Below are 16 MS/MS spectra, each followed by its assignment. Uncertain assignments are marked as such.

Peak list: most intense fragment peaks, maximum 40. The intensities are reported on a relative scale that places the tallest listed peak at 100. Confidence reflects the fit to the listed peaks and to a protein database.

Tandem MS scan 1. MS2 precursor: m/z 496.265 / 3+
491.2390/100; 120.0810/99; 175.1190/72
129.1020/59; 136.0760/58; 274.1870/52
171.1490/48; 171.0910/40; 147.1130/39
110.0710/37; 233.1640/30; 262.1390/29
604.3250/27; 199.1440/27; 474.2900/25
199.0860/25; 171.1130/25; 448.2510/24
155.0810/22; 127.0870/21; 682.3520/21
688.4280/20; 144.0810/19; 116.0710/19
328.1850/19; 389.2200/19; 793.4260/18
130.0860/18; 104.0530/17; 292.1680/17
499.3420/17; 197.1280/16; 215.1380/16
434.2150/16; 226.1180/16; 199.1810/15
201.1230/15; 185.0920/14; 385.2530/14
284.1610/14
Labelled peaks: y5 491.2390, y1 175.1190, a2 171.1490, y6 604.3250, b2 199.1440, b3 328.1850, M immonium 104.0530, y4 434.2150, int(GPA) 226.1180
Possible sequences: {"VVEIGPADTLGGMAR selected as M+1": "90%"}
Chemical formula: C63H108N18O21S
Calculated mass: 1484.7657 Da
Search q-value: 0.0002
Organism: Neurospora crassa
Measured neutral mass: 1485.773 Da (M+1 peak)

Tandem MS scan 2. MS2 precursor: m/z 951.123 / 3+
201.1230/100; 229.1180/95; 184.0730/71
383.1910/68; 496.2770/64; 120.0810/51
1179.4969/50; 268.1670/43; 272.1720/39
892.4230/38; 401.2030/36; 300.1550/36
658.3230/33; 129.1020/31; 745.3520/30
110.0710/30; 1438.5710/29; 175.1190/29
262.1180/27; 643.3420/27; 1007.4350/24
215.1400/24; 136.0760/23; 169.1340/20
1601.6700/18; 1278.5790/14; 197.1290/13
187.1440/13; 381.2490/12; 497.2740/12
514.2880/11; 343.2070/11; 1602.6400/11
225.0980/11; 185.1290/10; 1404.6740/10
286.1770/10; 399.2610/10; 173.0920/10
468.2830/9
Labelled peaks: a2 201.1230, b2 229.1180, b4-H2O 383.1910, b5-H2O 496.2770, F immonium 120.0810, y12 1179.4969, int(LAT-H2O) 268.1670, y2 272.1720, y9 892.4230, b4 401.2030, b3 300.1550, y7 658.3230, y8 745.3520, H immonium 110.0710, y1 175.1190, y10 1007.4350, int(TL) 215.1400, Y immonium 136.0760, y15 1601.6700, y13 1278.5790, int(TL-H2O) 197.1290, int(TL-CO) 187.1440, b5 514.2880, y3 343.2070, int(SH) 225.0980, int(LA) 185.1290, int(LAT) 286.1770, int(LATL) 399.2610, int(AT) 173.0920
Possible sequences: {"DLATLIATILSHYC[+57.0215]VGDDFSGGNSAPR selected as M+1": "99%"}
Chemical formula: C123H192N34O42S
Calculated mass: 2849.3654 Da
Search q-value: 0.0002
Organism: Neurospora crassa
Measured neutral mass: 2850.347 Da (M+1 peak)

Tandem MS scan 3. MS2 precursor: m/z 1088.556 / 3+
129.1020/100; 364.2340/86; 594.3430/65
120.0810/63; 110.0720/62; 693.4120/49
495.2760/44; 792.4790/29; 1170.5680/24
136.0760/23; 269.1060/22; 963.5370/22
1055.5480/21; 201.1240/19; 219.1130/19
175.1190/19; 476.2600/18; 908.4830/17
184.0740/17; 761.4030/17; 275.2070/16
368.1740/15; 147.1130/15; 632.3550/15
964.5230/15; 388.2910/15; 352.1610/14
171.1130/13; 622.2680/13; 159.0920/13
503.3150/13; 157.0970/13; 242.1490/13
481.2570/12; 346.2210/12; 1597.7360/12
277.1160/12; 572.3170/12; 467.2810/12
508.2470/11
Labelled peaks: y1-H2O 129.1020, b3 364.2340, b5 594.3430, F immonium 120.0810, H immonium 110.0720, b6 693.4120, b4 495.2760, b7 792.4790, y9 1170.5680, int(HM) 269.1060, b10 963.5370, y8 1055.5480, int(FA) 219.1130, y7 908.4830, y6 761.4030, y2 275.2070, int(HMV) 368.1740, y1 147.1130, y5 632.3550, y3 388.2910, y4 503.3150, int(VG) 157.0970, int(LQ) 242.1490, int(LHMV) 481.2570, b3-H2O 346.2210, int(EF) 277.1160, b12-H2O²⁺ 572.3170, a4 467.2810
Possible sequences: {"LLHMVVVGGGPTGVEFAGELQDFFEEDIKK selected as M+2": "95%"}
Chemical formula: C149H229N35O45S
Calculated mass: 3260.6428 Da
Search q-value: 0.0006
Organism: Neurospora crassa
Measured neutral mass: 3262.646 Da (M+2 peak)

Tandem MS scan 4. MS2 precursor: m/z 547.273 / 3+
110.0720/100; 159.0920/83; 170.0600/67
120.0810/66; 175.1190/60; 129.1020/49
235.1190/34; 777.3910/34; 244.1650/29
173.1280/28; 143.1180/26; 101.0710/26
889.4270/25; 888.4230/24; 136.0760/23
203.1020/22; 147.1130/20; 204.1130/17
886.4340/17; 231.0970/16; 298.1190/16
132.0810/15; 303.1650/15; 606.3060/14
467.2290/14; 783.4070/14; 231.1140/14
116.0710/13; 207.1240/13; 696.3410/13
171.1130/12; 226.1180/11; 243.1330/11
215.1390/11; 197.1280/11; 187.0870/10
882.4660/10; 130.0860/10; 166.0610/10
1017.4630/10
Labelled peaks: H immonium 110.0720, F immonium 120.0810, y1-H2O 129.1020, y2 244.1650, a1 101.0710, y1 147.1130, y8 886.4340, b5-H2O²⁺ 303.1650, b5-NH3 606.3060, y1-NH3 130.0860, y9 1017.4630
Possible sequences: {"QFLPHMSAGFE[+14.0157]HPK": "35%"}
Measured neutral mass: 1638.797 Da

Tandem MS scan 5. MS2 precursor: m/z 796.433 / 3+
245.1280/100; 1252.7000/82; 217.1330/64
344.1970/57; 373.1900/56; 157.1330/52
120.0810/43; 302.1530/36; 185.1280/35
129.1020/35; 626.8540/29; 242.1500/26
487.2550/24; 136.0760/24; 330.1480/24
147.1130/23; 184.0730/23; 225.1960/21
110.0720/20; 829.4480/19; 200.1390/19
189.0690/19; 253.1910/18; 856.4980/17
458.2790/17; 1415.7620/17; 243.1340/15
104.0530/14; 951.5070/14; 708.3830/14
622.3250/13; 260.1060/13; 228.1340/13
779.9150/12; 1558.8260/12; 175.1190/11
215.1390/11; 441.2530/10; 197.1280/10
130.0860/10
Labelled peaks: int(PF) 245.1280, y13 1252.7000, int(PF-CO) 217.1330, int(PFV) 344.1970, b4 373.1900, a2 157.1330, F immonium 120.0810, int(IMG) 302.1530, b2 185.1280, y1-H2O 129.1020, y13²⁺ 626.8540, int(PFVE[+14.0157]) 487.2550, Y immonium 136.0760, y1 147.1130, int(MG) 189.0690, y9 856.4980, y14 1415.7620, int(VE[+14.0157]) 243.1340, M immonium 104.0530, y18²⁺ 951.5070, y14²⁺ 708.3830, y15²⁺ 779.9150, y15 1558.8260, int(VE[+14.0157]-CO) 215.1390, y1-NH3 130.0860
Possible sequences: {"AIMGLPFVE[+14.0157]YPAIDRPSGGVGVK": "40%"}
Measured neutral mass: 2386.277 Da

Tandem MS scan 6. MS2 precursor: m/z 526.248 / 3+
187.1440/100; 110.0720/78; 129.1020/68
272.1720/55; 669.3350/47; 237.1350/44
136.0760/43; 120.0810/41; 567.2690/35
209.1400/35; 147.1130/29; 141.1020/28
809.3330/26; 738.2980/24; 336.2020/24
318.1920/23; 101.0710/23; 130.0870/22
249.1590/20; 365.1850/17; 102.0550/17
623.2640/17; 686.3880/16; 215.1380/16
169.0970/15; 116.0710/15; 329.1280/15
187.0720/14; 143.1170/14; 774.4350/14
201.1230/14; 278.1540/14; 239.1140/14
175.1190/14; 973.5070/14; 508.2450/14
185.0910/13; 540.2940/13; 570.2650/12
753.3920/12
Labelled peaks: H immonium 110.0720, y1-H2O 129.1020, b6 669.3350, b2 237.1350, F immonium 120.0810, a2 209.1400, y1 147.1130, y7 809.3330, y6 738.2980, b3 336.2020, b3-H2O 318.1920, y1-NH3 130.0870, y3 365.1850, E immonium 102.0550, y5 623.2640, int(GE) 187.0720, y2 278.1540, y4 508.2450, b5 540.2940
Possible sequences: {"HVVFGEVADDE[+14.0157]SMK": "85%"}
Chemical formula: C68H105N17O24S
Calculated mass: 1575.7239 Da
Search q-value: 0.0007
Organism: Neurospora crassa
Measured neutral mass: 1575.722 Da

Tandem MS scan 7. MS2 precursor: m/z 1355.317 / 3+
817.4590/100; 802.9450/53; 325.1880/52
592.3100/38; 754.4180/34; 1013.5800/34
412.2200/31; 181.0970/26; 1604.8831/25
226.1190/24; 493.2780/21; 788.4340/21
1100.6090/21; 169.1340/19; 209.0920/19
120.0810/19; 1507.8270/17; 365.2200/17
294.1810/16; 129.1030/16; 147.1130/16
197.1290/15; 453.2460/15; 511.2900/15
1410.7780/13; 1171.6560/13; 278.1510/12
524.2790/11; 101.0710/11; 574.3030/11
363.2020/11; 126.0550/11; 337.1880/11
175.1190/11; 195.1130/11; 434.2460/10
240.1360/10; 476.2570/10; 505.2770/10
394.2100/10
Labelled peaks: y7 817.4590, y16²⁺ 802.9450, int(PVQ) 325.1880, y15²⁺ 754.4180, y9 1013.5800, int(PSLN) 412.2200, y16 1604.8831, int(PQ) 226.1190, y4 493.2780, y10 1100.6090, int(VP-CO) 169.1340, F immonium 120.0810, y15 1507.8270, y3 365.2200, y2 294.1810, y1-H2O 129.1030, y1 147.1130, int(VP) 197.1290, int(PQVQ) 453.2460, int(PSLNV) 511.2900, y14 1410.7780, y11 1171.6560, Q immonium 101.0710, int(PPPA) 363.2020, int(PPAA) 337.1880, int(PP) 195.1130, int(PAA) 240.1360, int(PPPAAA) 505.2770
Possible sequences: {"SMSGQSFDDVFGPSLNVPVQS[+79.9663]PTPPPAAASPVPQVQAFK selected as M+2": "45%", "SMSGQS[+79.9663]FDDVFGPSLNVPVQSPTPPPAAASPVPQVQAFK selected as M+2": "15%", "SMS[+79.9663]GQSFDDVFGPSLNVPVQSPTPPPAAASPVPQVQAFK selected as M+2": "10%", "S[+79.9663]MSGQSFDDVFGPSLNVPVQSPTPPPAAASPVPQVQAFK selected as M+2": "5%"}
The doubt is over which residue is modified.
Measured neutral mass: 4062.929 Da (M+2 peak)

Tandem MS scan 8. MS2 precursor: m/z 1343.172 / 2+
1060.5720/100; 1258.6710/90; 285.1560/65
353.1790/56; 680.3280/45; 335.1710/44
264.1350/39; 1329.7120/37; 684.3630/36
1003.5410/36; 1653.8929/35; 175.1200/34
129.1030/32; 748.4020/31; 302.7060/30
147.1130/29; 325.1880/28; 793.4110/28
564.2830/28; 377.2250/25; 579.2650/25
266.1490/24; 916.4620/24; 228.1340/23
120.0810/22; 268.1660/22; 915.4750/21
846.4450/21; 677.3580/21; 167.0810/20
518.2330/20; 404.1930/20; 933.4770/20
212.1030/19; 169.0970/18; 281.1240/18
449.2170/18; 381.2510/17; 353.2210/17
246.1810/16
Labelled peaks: y10 1060.5720, y12 1258.6710, b3 285.1560, y6 680.3280, y13 1329.7120, y20²⁺ 1003.5410, y16 1653.8929, y1-H2O 129.1030, y1 147.1130, int(PNL) 325.1880, y7 793.4110, y3 377.2250, int(PPA) 266.1490, b2 228.1340, int(PGL) 268.1660, b9-H3PO4 846.4450, b10-H3PO4 933.4770, int(PN) 212.1030, int(PA) 169.0970, int(PGLL) 381.2510, y2 246.1810
Possible sequences: {"LNGINS[+79.9663]PPASPNLAPTPGLLTSDMVK selected as M+1": "95%"}
Chemical formula: C114H191N30O40PS
Calculated mass: 2683.3292 Da
Organism: Neurospora crassa
Measured neutral mass: 2684.329 Da (M+1 peak)

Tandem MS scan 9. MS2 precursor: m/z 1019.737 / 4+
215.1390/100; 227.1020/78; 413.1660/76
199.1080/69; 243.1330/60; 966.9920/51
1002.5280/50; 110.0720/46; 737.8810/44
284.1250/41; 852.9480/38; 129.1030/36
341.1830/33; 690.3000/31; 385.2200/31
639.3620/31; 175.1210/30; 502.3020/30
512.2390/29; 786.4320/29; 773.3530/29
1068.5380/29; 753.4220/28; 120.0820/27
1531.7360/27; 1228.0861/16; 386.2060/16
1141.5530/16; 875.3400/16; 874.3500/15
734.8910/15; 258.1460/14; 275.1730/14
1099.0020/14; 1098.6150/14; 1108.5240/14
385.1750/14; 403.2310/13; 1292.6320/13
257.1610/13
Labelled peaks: a2 215.1390, int(EP) 227.1020, int(EPEG) 413.1660, int(EP-CO) 199.1080, b2 243.1330, y16²⁺ 966.9920, y17²⁺ 1002.5280, H immonium 110.0720, int(PEG) 284.1250, y14²⁺ 852.9480, y1-H2O 129.1030, int(PDK) 341.1830, y3-H2O 385.2200, y5 639.3620, y4 502.3020, int(PEGEV) 512.2390, y6 786.4320, F immonium 120.0820, y3-NH3 386.2060, y19²⁺ 1141.5530, y2-NH3 258.1460, y2 275.1730, y9 1098.6150, y3 403.2310, y2-H2O 257.1610
Possible sequences: {"IEPEGEVFNPNEHEATFMAPMPDKEHNVVFHVQQK selected as M+1": "75%", "IEPEGEVFNPN[+0.9840]EHEATFMAPMPDKEHNVVFHVQQK": "5%", "IEPEGEVFN[+0.9840]PNEHEATFMAPMPDKEHNVVFHVQQK": "5%"}
Deamidation and a 13C precursor both add about 1 Da.
Organism: Neurospora crassa
Measured neutral mass: 4074.919 Da (M+1 peak)

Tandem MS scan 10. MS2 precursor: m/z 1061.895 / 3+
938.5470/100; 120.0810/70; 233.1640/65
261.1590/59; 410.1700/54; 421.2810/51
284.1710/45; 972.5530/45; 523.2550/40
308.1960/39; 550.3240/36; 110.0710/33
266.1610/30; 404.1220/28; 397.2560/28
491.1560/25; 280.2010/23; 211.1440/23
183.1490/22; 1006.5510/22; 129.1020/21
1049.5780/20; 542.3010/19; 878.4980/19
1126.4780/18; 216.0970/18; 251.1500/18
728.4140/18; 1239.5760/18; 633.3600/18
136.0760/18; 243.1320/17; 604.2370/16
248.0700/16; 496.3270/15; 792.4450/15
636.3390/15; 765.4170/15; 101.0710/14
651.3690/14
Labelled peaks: y8 938.5470, F immonium 120.0810, a2 233.1640, b2 261.1590, int(FFD) 410.1700, int(LPPI) 421.2810, y2 284.1710, y17²⁺ 972.5530, b4 523.2550, int(LPP) 308.1960, int(PPIIE) 550.3240, H immonium 110.0710, y2-H2O 266.1610, int(C[+57.0215]QD) 404.1220, y3 397.2560, int(SC[+57.0215]QD) 491.1560, int(LP) 211.1440, int(LP-CO) 183.1490, y1-H2O 129.1020, y9-NH3 1049.5780, int(PITMV) 542.3010, b9 1126.4780, int(TN) 216.0970, int(LH) 251.1500, y6 728.4140, b10 1239.5760, int(IE) 243.1320, int(SC[+57.0215]) 248.0700, y4 496.3270, b5 636.3390, Q immonium 101.0710, int(PPIIET) 651.3690
Possible sequences: {"IFFDLSC[+57.0215]QDLPPIIETNLQPITMVLHK selected as M+1": "90%"}
Chemical formula: C146H232N34O41S2
Calculated mass: 3181.6556 Da
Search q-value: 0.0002
Organism: Neurospora crassa
Measured neutral mass: 3182.663 Da (M+1 peak)

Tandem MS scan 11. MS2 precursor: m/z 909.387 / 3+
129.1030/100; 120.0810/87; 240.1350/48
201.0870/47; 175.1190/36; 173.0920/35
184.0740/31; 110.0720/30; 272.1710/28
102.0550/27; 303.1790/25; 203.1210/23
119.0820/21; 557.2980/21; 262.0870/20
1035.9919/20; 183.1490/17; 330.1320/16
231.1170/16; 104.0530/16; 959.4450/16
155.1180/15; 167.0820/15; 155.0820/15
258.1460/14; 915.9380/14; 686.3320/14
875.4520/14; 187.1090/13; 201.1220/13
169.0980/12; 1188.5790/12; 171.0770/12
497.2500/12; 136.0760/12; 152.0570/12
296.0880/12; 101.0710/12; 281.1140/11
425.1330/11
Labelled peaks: F immonium 120.0810, y1 175.1190, H immonium 110.0720, E immonium 102.0550, b2 262.0870, y19²⁺ 1035.9919, M immonium 104.0530, y7 875.4520, y10 1188.5790
Possible sequences: {"TC[+57.0215]ES[+79.9663]PPGSPASDRDPTDLAMTHFR selected as M+1": "55%"}
Measured neutral mass: 2725.139 Da (M+1 peak)

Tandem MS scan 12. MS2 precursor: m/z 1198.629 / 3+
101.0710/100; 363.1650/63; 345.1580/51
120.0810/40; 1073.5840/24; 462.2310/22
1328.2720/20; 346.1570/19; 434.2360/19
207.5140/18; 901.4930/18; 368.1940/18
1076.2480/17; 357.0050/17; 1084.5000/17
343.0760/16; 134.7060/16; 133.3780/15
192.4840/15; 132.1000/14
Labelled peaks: Q immonium 101.0710, b3 363.1650, b3-H2O 345.1580, F immonium 120.0810, y10 1073.5840, b4 462.2310, y8 901.4930
Possible sequences: {"FSQVATTSDPSQTLSTIIDVSLQVATGINDQVKK selected as M+2": "50%"}
Measured neutral mass: 3592.865 Da (M+2 peak)

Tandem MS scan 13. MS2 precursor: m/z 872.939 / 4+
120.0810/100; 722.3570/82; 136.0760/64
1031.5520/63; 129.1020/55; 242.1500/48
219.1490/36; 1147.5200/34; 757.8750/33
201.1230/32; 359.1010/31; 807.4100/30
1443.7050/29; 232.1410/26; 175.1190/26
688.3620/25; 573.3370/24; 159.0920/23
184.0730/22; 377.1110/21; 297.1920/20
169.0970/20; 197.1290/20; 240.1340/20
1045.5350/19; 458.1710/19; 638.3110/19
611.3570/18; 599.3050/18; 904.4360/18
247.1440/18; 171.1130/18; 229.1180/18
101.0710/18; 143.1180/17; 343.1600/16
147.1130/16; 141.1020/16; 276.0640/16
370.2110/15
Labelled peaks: F immonium 120.0810, y13²⁺ 722.3570, b2 242.1500, y10 1147.5200, y14²⁺ 757.8750, int(SI) 201.1230, int(C[+57.0215]DT-H2O) 359.1010, y15²⁺ 807.4100, y13 1443.7050, y2 232.1410, y1 175.1190, y6 688.3620, y5 573.3370, int(C[+57.0215]DT) 377.1110, int(PAK) 297.1920, int(AP) 169.0970, int(APA) 240.1340, y11²⁺ 638.3110, b6 611.3570, y8 904.4360, int(LG) 171.1130, int(ID) 229.1180, Q immonium 101.0710, int(LG-CO) 143.1180, int(AP-CO) 141.1020, int(C[+57.0215]D) 276.0640, int(QLGA) 370.2110
Possible sequences: {"IQLGAQIDGFGSIVC[+57.0215]DTVVAPAKDQTDDVIEGR selected as M+1": "90%"}
Chemical formula: C149H243N41O53S
Calculated mass: 3486.7301 Da
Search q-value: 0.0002
Organism: Neurospora crassa
Measured neutral mass: 3487.727 Da (M+1 peak)

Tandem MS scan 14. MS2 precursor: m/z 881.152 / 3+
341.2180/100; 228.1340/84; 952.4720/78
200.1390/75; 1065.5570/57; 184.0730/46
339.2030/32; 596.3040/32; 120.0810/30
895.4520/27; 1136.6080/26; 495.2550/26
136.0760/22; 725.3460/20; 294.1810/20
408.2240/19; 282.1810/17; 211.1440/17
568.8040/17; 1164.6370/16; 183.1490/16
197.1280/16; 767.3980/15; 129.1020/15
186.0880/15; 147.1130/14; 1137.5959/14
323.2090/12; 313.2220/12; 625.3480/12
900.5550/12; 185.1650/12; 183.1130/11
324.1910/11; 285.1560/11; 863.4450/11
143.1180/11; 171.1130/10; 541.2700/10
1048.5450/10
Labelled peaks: b3 341.2180, b2 228.1340, y9 952.4720, a2 200.1390, y10 1065.5570, int(PLQ) 339.2030, y5 596.3040, F immonium 120.0810, y8 895.4520, y4 495.2550, y6 725.3460, y2 294.1810, y3 408.2240, int(LP) 211.1440, int(LP-CO) 183.1490, y1-H2O 129.1020, int(AN) 186.0880, y1 147.1130, b3-H2O 323.2090, a3 313.2220, b3-NH3 324.1910, int(IGN) 285.1560, int(GI-CO) 143.1180, int(GI) 171.1130
Possible sequences: {"NLLPLQSGIGNIANAVIGGLETSNFK selected as M+1": "80%"}
Measured neutral mass: 2640.434 Da (M+1 peak)

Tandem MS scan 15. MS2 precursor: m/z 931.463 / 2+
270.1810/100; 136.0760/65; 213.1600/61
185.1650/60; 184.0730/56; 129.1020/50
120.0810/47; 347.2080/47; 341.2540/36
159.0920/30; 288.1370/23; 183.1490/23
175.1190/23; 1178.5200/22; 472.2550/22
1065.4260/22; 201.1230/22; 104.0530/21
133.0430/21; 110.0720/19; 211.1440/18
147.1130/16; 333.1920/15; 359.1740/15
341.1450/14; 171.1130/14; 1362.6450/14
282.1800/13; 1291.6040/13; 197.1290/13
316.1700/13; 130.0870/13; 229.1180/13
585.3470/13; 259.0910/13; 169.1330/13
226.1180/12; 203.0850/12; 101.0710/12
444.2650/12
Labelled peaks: none
Possible sequences: no reliable match
Measured neutral mass: 1860.911 Da

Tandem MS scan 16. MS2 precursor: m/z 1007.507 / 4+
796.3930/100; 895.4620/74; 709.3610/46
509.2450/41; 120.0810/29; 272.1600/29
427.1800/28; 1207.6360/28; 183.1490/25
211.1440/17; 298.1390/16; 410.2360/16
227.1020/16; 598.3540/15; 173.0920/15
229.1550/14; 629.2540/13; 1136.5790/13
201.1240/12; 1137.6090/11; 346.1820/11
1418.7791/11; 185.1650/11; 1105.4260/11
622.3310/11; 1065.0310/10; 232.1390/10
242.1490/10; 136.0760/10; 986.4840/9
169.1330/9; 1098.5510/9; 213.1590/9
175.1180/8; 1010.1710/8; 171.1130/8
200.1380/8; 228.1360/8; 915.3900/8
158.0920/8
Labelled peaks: y7 796.3930, y8 895.4620, y6 709.3610, y4 509.2450, F immonium 120.0810, b3 272.1600, int(PEAE) 427.1800, y11 1207.6360, int(PL-CO) 183.1490, int(PL) 211.1440, int(PEA) 298.1390, int(PLAQ) 410.2360, int(PE) 227.1020, b6 598.3540, b2 173.0920, int(PEAEMA) 629.2540, int(SL) 201.1240, y3 346.1820, int(LV-CO) 185.1650, y5 622.3310, y2 232.1390, int(QL) 242.1490, Y immonium 136.0760, int(LV) 213.1590, y1 175.1180, int(AV) 171.1130, y1-NH3 158.0920
Possible sequences: {"TAVVNLTTLGSSTEQPEAEMAVDFDPLAQLVSSLYNGR selected as M+3": "85%"}
Chemical formula: C174H279N45O62S
Calculated mass: 4022.9783 Da
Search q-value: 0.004
Organism: Neurospora crassa
Measured neutral mass: 4025.999 Da (M+3 peak)

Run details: Sampled organism(s): Neurospora crassa. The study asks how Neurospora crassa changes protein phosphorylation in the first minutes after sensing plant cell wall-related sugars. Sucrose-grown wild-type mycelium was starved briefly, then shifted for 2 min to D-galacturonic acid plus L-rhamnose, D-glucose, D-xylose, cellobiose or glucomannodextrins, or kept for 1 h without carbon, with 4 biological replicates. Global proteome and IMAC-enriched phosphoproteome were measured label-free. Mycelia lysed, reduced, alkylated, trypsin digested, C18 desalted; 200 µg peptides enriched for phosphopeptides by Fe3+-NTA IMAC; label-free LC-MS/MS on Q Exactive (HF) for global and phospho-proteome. Proteolysis was carried out with trypsin.